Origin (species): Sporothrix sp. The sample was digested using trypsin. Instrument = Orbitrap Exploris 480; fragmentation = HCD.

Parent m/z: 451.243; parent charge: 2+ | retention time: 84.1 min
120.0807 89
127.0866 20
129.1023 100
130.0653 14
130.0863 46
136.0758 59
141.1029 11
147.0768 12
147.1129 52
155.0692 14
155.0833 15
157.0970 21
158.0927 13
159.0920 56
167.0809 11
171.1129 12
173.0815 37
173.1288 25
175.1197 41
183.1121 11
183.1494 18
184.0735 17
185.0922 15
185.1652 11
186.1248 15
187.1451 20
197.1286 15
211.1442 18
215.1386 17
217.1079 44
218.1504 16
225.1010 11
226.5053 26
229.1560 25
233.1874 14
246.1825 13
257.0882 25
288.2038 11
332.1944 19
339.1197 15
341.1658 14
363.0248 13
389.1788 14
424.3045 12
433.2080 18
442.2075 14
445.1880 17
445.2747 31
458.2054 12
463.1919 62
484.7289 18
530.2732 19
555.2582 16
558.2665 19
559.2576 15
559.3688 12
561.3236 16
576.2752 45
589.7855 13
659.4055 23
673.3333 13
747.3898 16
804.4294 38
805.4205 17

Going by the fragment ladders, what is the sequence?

The precursor is at m/z 451.243, its charge is 2+, and its neutral mass is 900.471 Da.

y ladder as read from the C-terminus, with water plus a proton (19.018) as the base:
y1 147.1129: +128.0951 = K
y2 246.1825: +99.0696 = V
y? 561.3236: +315.1411 = a gap that may be E + W (this step gives no order)
y? 747.3898: +186.0662 = W
y? 804.4294: +57.0396 = G
Delta mass, final y ion to intact peptide (MH+): 97.05 = P

The b series is read from the N-terminus and starts from a proton (1.007):
b2 155.0833: +154.0760 = a gap that may be G + P (this step gives no order)
b3 341.1658: +186.0825 = W
b5 555.2582: +214.0924 = a gap that may be D + V (this step gives no order)
Whole peptide (MH+, less water) minus the last b ion: 328.21 = residues not identified by this step

From b 555.2582, y 246.1825 and the neutral mass: 101.05 = T

That gives PGW<gap 214.0924>TVK; these steps do not settle the rest.

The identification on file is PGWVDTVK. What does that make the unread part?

Gap 214.0924 -> VD (214.095)
Calculated mass 900.471 Da; observed 900.471 Da.

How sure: 99%
Annotation:
a2 127.0866
y1-H2O 129.1023
y1-NH3 130.0863
y1 147.1129
b2 155.0833
imm. W 159.0920
y2-NH3 229.1560
y2 246.1825
b3 341.1658
internal-GWVD 458.2054
b5 555.2582
y5 561.3236
y6 747.3898
y7 804.4294